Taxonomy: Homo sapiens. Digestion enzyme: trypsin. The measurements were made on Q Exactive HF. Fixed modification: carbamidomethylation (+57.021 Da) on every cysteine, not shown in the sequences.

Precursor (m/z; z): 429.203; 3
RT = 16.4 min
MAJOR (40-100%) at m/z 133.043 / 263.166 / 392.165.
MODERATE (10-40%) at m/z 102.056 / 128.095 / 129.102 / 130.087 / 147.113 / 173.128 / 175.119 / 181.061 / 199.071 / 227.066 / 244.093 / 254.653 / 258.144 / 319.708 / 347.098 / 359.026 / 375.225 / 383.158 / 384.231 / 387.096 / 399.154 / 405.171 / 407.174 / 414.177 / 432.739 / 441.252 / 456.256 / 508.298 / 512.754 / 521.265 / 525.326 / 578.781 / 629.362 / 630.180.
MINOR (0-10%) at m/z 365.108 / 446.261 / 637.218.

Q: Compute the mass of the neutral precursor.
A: 1284.587 Da = 3 × (m/z − 1.00728).

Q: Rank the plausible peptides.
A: EDCNELPPRR (prob. 99%)

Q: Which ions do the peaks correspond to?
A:
175.12 y1 +R
525.33 y4 +PPR
263.17 y4^2
319.71 y5^2 +L
384.23 y6^2 +E
441.25 y7^2 +N
521.27 y8^2 +C
578.78 y9^2 +D
508.30 y4-17
254.65 y4-17^2
375.23 y6-18^2
432.74 y7-17^2
512.75 y8-17^2
227.07 b2-18
387.10 b3-18
630.18 b5-18
102.06 a1
244.09 internal-NE
133.04 immonium C(cam)